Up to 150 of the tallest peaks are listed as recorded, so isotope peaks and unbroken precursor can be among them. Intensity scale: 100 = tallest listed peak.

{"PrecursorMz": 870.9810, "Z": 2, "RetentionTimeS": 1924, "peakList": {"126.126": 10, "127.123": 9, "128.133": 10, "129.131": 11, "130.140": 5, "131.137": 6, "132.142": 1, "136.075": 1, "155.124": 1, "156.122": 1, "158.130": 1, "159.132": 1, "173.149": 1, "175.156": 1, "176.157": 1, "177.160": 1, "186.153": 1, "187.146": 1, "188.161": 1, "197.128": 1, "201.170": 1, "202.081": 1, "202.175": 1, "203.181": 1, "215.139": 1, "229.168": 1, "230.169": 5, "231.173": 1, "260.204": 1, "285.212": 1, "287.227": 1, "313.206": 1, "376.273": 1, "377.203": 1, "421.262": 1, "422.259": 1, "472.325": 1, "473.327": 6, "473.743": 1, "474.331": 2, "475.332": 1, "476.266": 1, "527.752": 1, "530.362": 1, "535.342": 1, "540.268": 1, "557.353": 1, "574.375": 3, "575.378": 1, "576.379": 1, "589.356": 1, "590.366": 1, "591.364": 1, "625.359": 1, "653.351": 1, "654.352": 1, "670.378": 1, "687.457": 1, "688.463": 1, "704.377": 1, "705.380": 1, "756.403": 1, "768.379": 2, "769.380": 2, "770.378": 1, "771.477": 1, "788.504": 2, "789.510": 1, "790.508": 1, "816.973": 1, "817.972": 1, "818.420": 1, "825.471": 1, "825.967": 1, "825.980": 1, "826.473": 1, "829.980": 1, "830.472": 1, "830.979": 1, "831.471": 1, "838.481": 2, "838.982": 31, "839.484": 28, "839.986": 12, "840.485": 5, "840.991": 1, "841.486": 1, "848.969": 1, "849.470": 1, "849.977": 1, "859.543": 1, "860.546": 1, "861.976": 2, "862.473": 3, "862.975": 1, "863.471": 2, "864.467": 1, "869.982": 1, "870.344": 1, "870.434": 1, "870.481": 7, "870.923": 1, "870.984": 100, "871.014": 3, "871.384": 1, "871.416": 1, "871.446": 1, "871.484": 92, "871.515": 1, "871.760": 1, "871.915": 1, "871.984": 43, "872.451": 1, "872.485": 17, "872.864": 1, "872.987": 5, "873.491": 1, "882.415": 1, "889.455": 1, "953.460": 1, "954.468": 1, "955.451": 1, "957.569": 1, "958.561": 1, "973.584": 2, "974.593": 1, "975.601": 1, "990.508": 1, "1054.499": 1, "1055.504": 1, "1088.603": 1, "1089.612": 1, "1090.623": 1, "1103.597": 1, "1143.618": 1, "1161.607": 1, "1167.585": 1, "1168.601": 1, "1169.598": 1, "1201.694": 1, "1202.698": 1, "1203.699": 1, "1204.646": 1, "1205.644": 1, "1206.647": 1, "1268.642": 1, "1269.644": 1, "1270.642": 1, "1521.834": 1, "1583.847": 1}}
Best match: (+229.16)-M(+15.99)YIDNATLTPK(+229.16)
Conf.: confident, 99%
Mods: a TMT 6/10/11-plex tag on the N-terminus, oxidation on M1 and a TMT 6/10/11-plex tag on K11 | Calculated monoisotopic mass: 1739.9534 Da | Intensity explained: 59% | Cleavages seen: 10 of 10 | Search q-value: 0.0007 | Measured neutral mass: 1739.947 Da
Fragment assignments: 870.984 = precursor++, 838.982 = precursor-CH4SO++, 839.484 = precursor-CH4SO++ iso1, 839.986 = precursor-CH4SO++ iso2, 129.131 = tag reporter, 128.133 = tag reporter, 126.126 = tag reporter, 127.123 = tag reporter, 473.327 = y2, 131.137 = tag reporter, 130.140 = tag reporter, 840.485 = precursor-CH4SO++ iso3, 230.169 = whole tag, 574.375 = y3, 862.473 = precursor-NH3++, 768.379 = b4, 973.584 = y7, 863.471 = precursor-NH3++ iso2, 474.331 = y2 iso1, 861.976 = precursor-H2O++, 788.504 = y5, 769.380 = b4 iso1, 653.351 = b3, 704.377 = b4-CH4SO, 1268.642 = b9, 953.460 = b6, 1088.603 = y8, 862.975 = precursor-NH3++ iso1, 974.593 = y7 iso1, 231.173 = whole tag iso1, 589.356 = b3-CH4SO, 687.457 = y4, 1269.644 = b9 iso1, 859.543 = y6, 705.380 = b4-CH4SO iso1, 789.510 = y5 iso1, 990.508 = b7-CH4SO, 540.268 = b2, 1089.612 = y8 iso1, 575.378 = y3 iso1, 377.203 = b1, 475.332 = y2 iso2, 1167.585 = b8, 818.420 = b5-CH4SO, 882.415 = b5, 770.378 = b4 iso2, 1103.597 = b8-CH4SO, 954.468 = b6 iso1, 860.546 = y6 iso1, 654.352 = b3 iso1, 688.463 = y4 iso1, 1270.642 = b9 iso2, 376.273 = y1, 889.455 = b6-CH4SO, 132.142 = tag reporter iso1, 1054.499 = b7, 476.266 = b2-CH4SO, 557.353 = y3-NH3, 1090.623 = y8 iso2, 1201.694 = y9, 576.379 = y3 iso2, 790.508 = y5 iso2, 975.601 = y7 iso2, 1203.699 = y9 iso2, 625.359 = a3, 421.262 = y6-H2O++, 771.477 = y5-NH3, 1202.698 = y9 iso1, 136.075 = imm. Y

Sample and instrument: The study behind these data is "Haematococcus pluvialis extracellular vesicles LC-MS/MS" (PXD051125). Experimental condition: organism: Haematococcus pluvialis; material: extracellular vesicles from culture medium; treatment: high light (350 µmol/m2/s) and sodium acetate (45 mM) stress; extract: exosome protein extraction kit, tryptic peptides; method: TMT labelling, HPLC fractionation, LC-MS/MS. The proteins had been digested by trypsin.